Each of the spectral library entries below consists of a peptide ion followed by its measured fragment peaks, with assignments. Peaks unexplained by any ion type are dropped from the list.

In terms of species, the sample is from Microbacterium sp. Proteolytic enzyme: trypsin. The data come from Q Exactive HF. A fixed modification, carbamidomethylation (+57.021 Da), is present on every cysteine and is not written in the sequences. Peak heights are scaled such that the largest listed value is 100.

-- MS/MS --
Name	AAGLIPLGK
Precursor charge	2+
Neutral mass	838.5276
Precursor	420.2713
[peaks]
70.066: 10.0 imm. P;
86.097: 99.9 imm. L/I;
115.087: 100.0 a2;
143.082: 61.7 b2;
143.118: 16.1 internal GL-CO;
171.114: 4.2 internal GL;
183.150: 9.2 internal IP-CO;
200.104: 16.8 b3;
204.135: 25.9 y2;
211.145: 11.3 internal IP;
242.151: 4.0 internal AGL;
268.166: 11.6 internal PLG;
284.198: 3.4 internal GLI;
285.190: 13.9 a4;
313.190: 4.0 b4;
317.219: 3.2 y3;
381.252: 3.6 internal GLIP;
396.263: 7.6 y4-H2O;
414.272: 96.6 y4;
527.356: 20.1 y5;
697.460: 15.9 y7
Estimated probability: 99%